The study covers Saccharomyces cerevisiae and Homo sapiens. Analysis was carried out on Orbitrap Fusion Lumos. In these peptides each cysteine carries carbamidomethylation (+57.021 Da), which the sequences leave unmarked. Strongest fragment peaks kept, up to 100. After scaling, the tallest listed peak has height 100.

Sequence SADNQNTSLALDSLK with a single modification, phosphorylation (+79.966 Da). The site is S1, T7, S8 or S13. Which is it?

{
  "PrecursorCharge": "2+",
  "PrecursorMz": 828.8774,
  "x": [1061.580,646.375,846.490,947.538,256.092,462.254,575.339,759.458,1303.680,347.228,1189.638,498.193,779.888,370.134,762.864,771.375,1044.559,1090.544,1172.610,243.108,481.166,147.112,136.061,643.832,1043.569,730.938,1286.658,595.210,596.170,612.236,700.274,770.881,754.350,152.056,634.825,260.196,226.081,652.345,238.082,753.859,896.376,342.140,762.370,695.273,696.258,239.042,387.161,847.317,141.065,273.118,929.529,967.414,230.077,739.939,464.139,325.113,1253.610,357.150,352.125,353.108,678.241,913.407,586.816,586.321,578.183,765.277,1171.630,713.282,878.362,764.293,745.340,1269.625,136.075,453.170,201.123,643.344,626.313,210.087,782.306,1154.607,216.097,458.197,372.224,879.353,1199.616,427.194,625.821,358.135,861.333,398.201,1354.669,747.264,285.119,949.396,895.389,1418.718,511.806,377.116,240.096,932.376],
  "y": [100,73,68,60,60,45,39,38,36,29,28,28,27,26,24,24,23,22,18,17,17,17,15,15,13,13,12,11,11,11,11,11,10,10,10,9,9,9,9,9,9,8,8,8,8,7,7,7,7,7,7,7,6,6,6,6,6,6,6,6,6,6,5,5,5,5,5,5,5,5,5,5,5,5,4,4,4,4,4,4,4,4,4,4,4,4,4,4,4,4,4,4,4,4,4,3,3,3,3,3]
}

ion(s): y9 at 947.538, y10 at 1061.580 and y12 at 1303.680 | fits: S1 | does not fit: T7. Localization to S1 is in line with y8 at 846.490, y9 at 947.538 and y10 at 1061.580; localization to S8 is not. Fits S1, not S13: y6 at 646.375, y8 at 846.490 and y10 at 1061.580. So it is S1: S[Phospho]ADNQNTSLALDSLK.

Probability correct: 99%
Matched peaks:
ion	m/z
y1	147.112
y2	260.196
y3	347.228
y4	462.254
y5	575.339
y6	646.375
y7	759.458
y8	846.490
y9	947.538
y10	1061.580
y11	1189.638
y12	1303.680
y12++	652.345
y13	1418.718
b2	239.042
b5	596.170
y9-H2O	929.529
y10-H2O	1043.569
y10-NH3	1044.559
y11-H2O	1171.630
y11-NH3	1172.610
y11-H2O++	586.321
y12-NH3	1286.658
y12-H2O++	643.344
y12-NH3++	643.832
b2-H3PO4	141.065
b3-H3PO4	256.092
b4-H3PO4	370.134
b5-H3PO4	498.193
b6-H3PO4	612.236
b7-H3PO4	713.282
p-H3PO4++	779.888
int SL	201.123
int NT	216.097
int DN	230.077
int NQ	243.108
int NQN	357.150
int DNQ	358.135
int NQNT	458.197
y11-H2O++ 13C	586.816